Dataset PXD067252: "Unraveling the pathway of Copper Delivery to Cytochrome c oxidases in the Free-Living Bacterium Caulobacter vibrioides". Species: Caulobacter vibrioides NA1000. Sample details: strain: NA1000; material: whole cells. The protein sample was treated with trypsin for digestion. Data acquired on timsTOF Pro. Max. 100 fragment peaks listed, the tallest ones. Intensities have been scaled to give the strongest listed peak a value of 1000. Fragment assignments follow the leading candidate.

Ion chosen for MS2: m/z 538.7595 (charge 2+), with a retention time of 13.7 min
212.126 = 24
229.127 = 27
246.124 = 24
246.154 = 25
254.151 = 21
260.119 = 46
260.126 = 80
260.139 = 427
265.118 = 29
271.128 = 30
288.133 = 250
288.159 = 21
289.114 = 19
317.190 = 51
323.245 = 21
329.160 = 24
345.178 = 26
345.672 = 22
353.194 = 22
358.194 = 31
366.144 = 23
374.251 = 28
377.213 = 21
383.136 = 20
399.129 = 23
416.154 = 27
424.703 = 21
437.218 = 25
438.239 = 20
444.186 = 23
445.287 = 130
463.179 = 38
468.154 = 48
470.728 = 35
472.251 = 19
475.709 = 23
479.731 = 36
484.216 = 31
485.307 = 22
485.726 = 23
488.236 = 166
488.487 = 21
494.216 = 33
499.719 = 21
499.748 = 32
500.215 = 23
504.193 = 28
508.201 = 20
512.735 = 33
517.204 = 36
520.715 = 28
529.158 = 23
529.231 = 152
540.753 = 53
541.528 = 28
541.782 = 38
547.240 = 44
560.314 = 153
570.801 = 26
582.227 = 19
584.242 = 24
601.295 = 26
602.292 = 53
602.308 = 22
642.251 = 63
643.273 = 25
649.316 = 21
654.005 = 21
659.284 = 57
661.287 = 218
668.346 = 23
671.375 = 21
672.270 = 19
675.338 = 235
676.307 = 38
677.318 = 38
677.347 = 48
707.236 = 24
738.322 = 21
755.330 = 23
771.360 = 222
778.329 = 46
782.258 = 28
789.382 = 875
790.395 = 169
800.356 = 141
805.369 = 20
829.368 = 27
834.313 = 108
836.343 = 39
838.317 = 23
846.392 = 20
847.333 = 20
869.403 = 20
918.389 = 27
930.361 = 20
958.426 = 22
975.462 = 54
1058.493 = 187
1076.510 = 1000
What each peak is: 374.251 = y(3), 445.287 = y(4), 560.314 = y(5), 675.338 = y(6), 789.382 = y(7), 975.462 = y(8), 488.236 = y(8)++, 288.133 = b(2), 517.204 = b(4), 958.426 = y(8)-NH3, 260.139 = a(2), 1076.510 = parent, 416.154 = int WND
Proposed peptides:
1) TWNDDAARK | near certain
Mods: none; Mass error: -0.2 ppm; Backbone bonds with an ion: 6 of 8; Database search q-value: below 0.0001; Neutral mass: 1075.504 Da